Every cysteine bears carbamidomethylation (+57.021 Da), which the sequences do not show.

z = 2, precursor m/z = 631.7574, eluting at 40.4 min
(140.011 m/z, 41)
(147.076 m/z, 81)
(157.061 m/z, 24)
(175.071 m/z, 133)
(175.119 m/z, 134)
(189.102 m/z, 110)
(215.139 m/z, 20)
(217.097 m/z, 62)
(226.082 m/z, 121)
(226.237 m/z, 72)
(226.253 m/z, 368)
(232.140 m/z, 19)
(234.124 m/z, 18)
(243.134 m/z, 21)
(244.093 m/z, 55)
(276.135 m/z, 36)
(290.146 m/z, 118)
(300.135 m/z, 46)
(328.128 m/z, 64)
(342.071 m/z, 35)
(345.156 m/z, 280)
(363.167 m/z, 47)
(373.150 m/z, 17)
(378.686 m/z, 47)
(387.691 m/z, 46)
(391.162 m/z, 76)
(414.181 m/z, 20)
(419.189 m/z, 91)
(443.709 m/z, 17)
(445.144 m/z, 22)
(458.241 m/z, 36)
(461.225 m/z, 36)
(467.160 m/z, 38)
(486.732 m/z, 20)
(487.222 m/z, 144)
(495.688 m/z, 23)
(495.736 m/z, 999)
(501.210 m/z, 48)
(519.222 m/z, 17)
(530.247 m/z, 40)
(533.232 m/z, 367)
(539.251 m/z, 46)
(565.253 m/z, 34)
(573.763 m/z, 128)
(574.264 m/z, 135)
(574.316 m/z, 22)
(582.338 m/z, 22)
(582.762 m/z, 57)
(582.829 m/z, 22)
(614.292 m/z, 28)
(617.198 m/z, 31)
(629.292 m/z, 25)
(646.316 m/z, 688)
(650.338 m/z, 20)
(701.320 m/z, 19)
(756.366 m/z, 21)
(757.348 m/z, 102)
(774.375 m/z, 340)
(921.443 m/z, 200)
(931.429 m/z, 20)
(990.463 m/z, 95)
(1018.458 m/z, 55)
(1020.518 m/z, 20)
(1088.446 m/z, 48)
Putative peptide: SSS[Phospho]FQLNEDR
Posterior probability: 99%
Modifications: phosphorylation on S3; Elemental formula: C48H76N15O23P; Explained intensity: 63%; Bonds covered: 8 of 9; Measured neutral mass: 1261.500 Da; Residues the ladder does not order: none
Matched peaks:
147.076: a2
157.061: b2-H2O
175.071: b2
175.119: y1
244.093: b3-H3PO4
276.135: int. FQ
290.146: y2
342.071: b3
378.686: y6-H2O++
387.691: y6++
391.162: b4-H3PO4
419.189: y3
461.225: y7++
495.736: y8-H3PO4++
519.222: b5-H3PO4
533.232: y4
539.251: y9-H3PO4++
617.198: b5
629.292: y5-NH3
646.316: y5
756.366: y6-H2O
757.348: y6-NH3
774.375: y6
921.443: y7
990.463: y8-H3PO4
1088.446: y8

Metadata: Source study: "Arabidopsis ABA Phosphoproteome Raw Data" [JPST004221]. Species of origin: Arabidopsis thaliana. Conditions of this sample: strain: Col-0; genotype: wild type; material: root; treatment: abscisic acid (ABA); dose: 50 µM; time: 0 min; extract: phosphopeptide enrichment (HAMMOC). Protease: trypsin. Instrument: Q Exactive (fragmentation by HCD).